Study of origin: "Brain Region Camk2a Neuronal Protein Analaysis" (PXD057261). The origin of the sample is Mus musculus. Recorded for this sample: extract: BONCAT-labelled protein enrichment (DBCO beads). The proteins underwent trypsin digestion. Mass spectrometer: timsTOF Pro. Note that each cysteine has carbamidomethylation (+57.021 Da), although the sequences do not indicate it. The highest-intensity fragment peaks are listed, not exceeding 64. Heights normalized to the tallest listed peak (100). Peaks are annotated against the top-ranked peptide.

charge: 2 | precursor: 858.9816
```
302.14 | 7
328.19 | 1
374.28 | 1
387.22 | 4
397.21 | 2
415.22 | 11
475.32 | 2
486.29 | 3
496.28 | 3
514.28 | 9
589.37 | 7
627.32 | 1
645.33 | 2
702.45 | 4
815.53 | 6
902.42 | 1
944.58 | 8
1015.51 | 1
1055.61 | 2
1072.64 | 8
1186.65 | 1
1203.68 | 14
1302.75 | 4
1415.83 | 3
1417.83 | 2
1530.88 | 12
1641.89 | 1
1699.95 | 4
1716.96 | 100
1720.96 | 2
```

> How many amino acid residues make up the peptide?
15 residues long.

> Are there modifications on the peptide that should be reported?
No reportable modification.

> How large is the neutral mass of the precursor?
Subtract 1.00728 from the m/z and multiply the result by 2: 1715.949 Da.

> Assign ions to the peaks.
374.28 = y3 +VKK, 475.32 = y4 +T, 589.37 = y5 +N, 702.45 = y6 +I, 815.53 = y7 +L, 944.58 = y8 +E, 1072.64 = y9 +Q, 1203.68 = y10 +M, 1302.75 = y11 +V, 1415.83 = y12 +L, 302.14 = b3 +SVD, 415.22 = b4 +L, 514.28 = b5 +V, 645.33 = b6 +M, 902.42 = b8 +QE, 1015.51 = b9 +L, 1055.61 = y9-NH3, 1186.65 = y10-NH3, 397.21 = b4-H2O, 496.28 = b5-H2O, 627.32 = b6-H2O, 387.22 = a4, 486.29 = a5, 1716.96 = precursor, 328.19 = int VDL

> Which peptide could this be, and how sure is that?
SVDLVMQELINTVKK
Est. probability: 99%

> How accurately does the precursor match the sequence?
Referenced to the computed m/z of 858.9819, the error is -0.3 ppm.